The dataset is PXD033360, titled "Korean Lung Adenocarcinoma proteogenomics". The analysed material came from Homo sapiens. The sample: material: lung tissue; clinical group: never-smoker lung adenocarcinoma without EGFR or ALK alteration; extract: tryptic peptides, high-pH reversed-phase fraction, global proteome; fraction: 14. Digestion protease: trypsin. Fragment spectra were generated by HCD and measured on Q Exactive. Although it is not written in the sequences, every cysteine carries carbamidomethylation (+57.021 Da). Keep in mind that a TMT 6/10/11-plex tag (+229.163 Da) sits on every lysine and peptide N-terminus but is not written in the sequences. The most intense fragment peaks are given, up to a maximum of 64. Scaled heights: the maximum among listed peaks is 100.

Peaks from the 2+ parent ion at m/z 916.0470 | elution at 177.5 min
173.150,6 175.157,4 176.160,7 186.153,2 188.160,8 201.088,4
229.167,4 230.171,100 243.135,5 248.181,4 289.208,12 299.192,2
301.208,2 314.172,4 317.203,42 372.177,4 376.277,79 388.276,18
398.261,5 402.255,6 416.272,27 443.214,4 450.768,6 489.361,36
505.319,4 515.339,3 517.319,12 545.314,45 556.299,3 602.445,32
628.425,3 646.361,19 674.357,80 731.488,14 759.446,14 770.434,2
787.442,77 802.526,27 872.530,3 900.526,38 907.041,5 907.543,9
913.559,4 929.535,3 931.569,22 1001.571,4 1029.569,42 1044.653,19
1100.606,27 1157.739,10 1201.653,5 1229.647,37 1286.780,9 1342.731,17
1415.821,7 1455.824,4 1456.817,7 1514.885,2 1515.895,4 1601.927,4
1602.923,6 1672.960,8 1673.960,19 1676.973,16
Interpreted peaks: 201.09 [int. EA], 230.17 [intact tag], 243.14 [int. EL], 289.21 [a1], 314.17 [int. LEA], 317.20 [b1], 372.18 [int. EEL], 376.28 [y1], 388.28 [a2], 398.26 [b2-18], 416.27 [b2], 443.21 [int. LEAE], 489.36 [y2], 517.32 [a3], 545.31 [b3], 602.45 [y3], 646.36 [a4], 674.36 [b4], 731.49 [y4], 759.45 [a5], 787.44 [b5], 802.53 [y5], 872.53 [a6], 900.53 [b6], 907.04 [prec-18^2+], 907.54 [prec-18^2+ iso1], 913.56 [y6-18], 931.57 [y6], 1001.57 [a7], 1029.57 [b7], 1044.65 [y7], 1100.61 [b8], 1157.74 [y8], 1201.65 [a9], 1229.65 [b9], 1286.78 [y9], 1342.73 [b10], 1415.82 [y10], 1455.82 [b11], 1456.82 [b11 iso1], 1514.89 [y11]
Best match: SVEELLEAELLK
Estimated confidence: 99%
Modified residues: only the fixed ones; Error: +2.1 ppm; Intensity explained: 88%; Bond coverage: 11 of 11; From protein: Kinectin (KTN1, Q86UP2); Residues: 812-823; Species: Homo sapiens; Order taken from the database: none